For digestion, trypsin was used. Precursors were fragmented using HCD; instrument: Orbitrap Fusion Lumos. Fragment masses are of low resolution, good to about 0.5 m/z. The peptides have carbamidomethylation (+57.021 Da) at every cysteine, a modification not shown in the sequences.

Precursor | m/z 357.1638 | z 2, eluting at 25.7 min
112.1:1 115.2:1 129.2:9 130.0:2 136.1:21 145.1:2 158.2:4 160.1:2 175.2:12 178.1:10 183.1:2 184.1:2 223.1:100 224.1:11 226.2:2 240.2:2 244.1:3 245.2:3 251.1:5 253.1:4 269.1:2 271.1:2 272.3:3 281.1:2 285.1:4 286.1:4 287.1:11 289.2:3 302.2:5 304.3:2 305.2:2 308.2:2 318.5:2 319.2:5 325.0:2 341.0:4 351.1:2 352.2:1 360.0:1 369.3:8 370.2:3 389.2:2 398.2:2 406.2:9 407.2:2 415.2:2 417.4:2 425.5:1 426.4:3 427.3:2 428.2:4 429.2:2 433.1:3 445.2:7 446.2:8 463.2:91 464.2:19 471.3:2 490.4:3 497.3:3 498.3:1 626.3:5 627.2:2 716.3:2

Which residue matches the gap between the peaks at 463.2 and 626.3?
Gap: 163.1 | Match: tyrosine (Y) | Residue mass: 163.1

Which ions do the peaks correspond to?
175.2 [y1 +R]; 319.2 [y3 +GS]; 406.2 [y4 +S]; 463.2 [y5 +G]; 626.3 [y6 +Y]; 251.1 [b2 +SY]; 158.2 [y1-NH3]; 244.1 [y2-H2O]; 302.2 [y3-NH3]; 445.2 [y5-H2O]; 446.2 [y5-NH3]; 223.1 [a2]; 136.1 [immonium Y]; 407.2 [y4 isotope]; 464.2 [y5 isotope]; 627.2 [y6 isotope]

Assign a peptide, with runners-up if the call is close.
1. SYGSGSR, 95%

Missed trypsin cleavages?
No missed cleavages.

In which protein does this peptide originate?
Cleavage and polyadenylation specificity factor subunit 6 (Cpsf6, Q6NVF9), residues 484 to 490.

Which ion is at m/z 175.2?
Peak at m/z 175.2, assigned y1: the last residue (R), charge 1+.

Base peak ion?
The identity of the m/z 223.1 peak is a2: the first 2 residues (SY), charge 1+, minus CO.